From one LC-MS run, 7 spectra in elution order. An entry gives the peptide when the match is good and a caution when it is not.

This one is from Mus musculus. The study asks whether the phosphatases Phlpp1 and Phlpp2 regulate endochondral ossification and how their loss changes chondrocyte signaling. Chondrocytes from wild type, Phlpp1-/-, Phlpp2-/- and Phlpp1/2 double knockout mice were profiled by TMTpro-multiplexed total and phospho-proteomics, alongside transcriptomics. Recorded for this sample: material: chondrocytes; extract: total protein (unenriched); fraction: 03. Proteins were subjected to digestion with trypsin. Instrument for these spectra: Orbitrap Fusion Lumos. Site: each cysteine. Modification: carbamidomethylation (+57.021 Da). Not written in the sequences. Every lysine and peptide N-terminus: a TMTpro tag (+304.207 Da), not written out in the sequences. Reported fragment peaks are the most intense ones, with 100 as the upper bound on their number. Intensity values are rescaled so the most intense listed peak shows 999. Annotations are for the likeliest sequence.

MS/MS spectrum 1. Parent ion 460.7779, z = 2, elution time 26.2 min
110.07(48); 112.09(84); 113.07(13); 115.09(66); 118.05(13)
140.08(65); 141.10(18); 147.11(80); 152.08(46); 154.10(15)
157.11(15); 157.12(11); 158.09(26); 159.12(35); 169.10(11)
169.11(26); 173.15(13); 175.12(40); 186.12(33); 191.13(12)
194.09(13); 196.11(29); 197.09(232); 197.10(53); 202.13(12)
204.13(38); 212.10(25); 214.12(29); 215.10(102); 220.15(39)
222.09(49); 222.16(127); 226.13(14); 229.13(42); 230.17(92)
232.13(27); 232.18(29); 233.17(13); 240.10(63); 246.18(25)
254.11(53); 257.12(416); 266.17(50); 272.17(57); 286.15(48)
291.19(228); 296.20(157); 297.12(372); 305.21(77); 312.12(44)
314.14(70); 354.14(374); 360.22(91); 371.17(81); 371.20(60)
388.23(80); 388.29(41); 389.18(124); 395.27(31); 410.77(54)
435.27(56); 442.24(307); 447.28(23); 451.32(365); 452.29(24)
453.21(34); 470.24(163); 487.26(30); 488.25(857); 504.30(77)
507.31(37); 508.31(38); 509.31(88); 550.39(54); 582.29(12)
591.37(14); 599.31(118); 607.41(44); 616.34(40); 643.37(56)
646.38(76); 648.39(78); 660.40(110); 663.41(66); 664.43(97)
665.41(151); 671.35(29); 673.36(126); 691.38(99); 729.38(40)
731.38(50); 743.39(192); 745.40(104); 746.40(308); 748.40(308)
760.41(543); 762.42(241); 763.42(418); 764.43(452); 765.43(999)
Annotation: -
Suggested sequence: no peptide assigned
Observed mass: 919.541 Da

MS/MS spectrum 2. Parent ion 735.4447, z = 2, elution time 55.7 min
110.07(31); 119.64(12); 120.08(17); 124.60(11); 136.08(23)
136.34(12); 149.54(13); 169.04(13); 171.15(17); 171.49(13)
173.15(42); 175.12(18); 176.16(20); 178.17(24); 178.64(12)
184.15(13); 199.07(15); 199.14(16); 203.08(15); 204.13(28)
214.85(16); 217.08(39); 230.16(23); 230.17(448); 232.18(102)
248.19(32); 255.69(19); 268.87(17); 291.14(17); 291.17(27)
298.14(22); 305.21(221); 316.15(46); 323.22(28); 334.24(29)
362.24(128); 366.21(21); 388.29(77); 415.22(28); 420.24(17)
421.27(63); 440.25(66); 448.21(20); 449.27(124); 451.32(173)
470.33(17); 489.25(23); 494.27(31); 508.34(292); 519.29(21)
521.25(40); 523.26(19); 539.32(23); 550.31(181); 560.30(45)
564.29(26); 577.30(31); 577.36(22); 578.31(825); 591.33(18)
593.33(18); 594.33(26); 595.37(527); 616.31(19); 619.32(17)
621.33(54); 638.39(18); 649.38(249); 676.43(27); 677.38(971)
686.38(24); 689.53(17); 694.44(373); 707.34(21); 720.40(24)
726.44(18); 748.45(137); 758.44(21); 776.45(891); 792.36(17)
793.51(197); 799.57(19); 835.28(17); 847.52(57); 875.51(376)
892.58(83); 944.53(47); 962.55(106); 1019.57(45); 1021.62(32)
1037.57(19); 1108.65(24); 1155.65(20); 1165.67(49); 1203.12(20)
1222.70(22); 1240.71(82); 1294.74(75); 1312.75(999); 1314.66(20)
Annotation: 451.32 (y1) | 508.34 (y2) | 793.51 (y5) | 1021.62 (y7) | 1108.65 (y8) | 362.24 (b1) | 449.27 (b2) | 677.38 (b4) | 962.55 (b7) | 1019.57 (b8) | 944.53 (b7-H2O) | 334.24 (a1) | 421.27 (a2) | 649.38 (a4) | 726.44 (precursor-H2O++) | 298.14 (internal-SID-H2O) | 316.15 (internal-SID) | 305.21 (whole tag)
Suggested sequence: GSIDAITGK 0.25; anything else 0.75
Observed mass: 1468.875 Da

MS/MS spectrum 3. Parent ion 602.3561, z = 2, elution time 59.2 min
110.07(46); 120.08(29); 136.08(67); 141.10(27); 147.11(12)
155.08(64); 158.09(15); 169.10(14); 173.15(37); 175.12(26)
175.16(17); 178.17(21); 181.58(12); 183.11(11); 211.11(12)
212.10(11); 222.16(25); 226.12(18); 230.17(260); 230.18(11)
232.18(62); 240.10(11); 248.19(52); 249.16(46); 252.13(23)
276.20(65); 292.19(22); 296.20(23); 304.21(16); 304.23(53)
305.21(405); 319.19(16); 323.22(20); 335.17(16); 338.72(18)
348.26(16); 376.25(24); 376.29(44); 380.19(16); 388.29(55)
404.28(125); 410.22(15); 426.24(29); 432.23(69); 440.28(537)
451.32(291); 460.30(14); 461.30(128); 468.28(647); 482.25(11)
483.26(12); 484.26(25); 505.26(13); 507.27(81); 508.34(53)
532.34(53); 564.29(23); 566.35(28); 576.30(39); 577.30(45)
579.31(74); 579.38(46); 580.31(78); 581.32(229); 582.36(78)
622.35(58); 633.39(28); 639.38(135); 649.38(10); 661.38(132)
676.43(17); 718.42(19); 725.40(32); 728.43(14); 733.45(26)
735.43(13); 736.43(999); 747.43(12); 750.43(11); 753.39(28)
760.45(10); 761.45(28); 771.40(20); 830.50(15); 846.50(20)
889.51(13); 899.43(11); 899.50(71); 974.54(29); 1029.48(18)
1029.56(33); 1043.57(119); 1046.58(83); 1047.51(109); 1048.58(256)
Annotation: -
Suggested sequence: none found
Observed mass: 1202.698 Da

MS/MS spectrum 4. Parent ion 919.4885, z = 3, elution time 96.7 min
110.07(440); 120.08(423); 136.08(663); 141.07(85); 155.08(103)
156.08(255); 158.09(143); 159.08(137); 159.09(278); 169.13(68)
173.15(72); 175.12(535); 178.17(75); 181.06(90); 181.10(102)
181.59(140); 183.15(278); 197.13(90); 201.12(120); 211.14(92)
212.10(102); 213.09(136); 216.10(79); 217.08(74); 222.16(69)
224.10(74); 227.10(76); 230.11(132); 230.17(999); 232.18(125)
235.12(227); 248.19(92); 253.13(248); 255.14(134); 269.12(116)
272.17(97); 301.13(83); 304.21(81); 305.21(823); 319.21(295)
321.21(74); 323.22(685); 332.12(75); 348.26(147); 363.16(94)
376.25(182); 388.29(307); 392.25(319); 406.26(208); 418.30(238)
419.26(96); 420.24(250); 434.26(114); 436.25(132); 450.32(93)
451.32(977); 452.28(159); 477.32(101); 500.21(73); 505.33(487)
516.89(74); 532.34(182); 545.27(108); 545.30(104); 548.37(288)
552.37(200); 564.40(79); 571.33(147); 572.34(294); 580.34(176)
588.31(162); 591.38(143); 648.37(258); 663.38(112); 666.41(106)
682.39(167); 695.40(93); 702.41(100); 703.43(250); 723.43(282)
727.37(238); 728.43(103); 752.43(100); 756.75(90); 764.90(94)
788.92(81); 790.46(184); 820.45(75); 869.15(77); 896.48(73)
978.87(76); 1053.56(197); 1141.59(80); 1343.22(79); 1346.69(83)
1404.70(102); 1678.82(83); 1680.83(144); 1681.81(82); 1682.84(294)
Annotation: -
Suggested sequence: unassigned
Observed mass: 2755.444 Da

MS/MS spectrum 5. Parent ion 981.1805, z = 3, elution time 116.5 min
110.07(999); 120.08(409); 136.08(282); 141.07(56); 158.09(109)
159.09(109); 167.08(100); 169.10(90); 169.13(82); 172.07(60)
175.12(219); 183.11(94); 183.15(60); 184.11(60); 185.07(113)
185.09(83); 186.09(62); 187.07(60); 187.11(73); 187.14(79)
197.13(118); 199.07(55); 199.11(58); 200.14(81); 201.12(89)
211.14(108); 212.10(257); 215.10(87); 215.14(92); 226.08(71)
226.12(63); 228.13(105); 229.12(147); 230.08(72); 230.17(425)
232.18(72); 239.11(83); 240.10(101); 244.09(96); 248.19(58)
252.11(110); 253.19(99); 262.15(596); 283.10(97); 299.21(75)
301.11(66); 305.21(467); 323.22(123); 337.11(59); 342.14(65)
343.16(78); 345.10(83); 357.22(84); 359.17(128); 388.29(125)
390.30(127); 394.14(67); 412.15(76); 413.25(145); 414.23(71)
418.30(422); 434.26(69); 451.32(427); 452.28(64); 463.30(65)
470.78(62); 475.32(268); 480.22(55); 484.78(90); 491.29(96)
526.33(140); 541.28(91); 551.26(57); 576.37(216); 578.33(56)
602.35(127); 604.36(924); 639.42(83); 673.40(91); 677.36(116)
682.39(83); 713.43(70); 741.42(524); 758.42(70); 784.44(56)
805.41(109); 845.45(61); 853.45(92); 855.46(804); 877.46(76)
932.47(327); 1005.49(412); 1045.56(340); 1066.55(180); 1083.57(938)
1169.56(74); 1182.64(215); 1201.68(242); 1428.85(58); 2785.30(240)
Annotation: -
Suggested sequence: no reliable match
Observed mass: 2940.520 Da

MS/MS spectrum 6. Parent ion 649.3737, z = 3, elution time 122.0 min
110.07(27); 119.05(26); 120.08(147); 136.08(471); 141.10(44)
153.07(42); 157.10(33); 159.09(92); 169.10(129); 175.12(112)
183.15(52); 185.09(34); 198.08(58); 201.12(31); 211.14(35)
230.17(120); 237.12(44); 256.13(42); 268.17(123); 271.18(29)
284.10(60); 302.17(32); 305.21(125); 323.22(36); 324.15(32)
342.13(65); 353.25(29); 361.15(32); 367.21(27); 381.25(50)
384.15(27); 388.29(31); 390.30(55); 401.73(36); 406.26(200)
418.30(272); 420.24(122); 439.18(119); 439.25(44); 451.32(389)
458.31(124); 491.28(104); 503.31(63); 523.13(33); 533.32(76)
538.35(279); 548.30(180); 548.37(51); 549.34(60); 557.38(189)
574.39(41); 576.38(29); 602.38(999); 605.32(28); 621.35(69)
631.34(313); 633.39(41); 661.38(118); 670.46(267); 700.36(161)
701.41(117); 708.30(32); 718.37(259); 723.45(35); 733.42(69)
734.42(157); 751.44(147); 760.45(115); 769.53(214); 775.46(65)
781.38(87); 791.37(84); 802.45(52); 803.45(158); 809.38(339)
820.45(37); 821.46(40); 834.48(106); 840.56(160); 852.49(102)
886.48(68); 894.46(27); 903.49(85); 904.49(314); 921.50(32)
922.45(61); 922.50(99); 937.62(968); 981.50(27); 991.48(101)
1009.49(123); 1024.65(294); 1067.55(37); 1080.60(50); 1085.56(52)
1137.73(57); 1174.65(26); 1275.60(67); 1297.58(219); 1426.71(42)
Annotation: -
Suggested sequence: unassigned
Observed mass: 1945.099 Da

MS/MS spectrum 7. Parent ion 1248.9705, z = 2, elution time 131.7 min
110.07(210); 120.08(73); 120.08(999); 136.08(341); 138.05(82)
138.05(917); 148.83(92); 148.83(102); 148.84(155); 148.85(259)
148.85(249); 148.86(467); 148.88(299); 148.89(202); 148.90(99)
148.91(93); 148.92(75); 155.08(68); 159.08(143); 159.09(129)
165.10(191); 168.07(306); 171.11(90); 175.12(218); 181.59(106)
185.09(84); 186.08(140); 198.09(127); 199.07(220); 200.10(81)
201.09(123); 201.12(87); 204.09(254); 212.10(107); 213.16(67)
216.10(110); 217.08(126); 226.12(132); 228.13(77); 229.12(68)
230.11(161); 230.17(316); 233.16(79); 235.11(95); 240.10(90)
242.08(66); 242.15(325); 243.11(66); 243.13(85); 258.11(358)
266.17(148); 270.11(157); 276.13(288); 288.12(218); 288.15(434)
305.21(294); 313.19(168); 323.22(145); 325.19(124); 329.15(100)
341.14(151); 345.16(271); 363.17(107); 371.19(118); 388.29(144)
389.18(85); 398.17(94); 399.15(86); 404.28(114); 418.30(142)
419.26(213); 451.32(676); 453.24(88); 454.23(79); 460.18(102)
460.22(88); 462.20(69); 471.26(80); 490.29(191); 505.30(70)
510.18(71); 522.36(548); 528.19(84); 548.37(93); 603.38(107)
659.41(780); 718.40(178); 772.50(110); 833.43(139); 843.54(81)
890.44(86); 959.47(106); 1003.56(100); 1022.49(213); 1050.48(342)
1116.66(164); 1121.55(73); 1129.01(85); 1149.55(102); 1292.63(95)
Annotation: -
Suggested sequence: none found
Observed mass: 2495.926 Da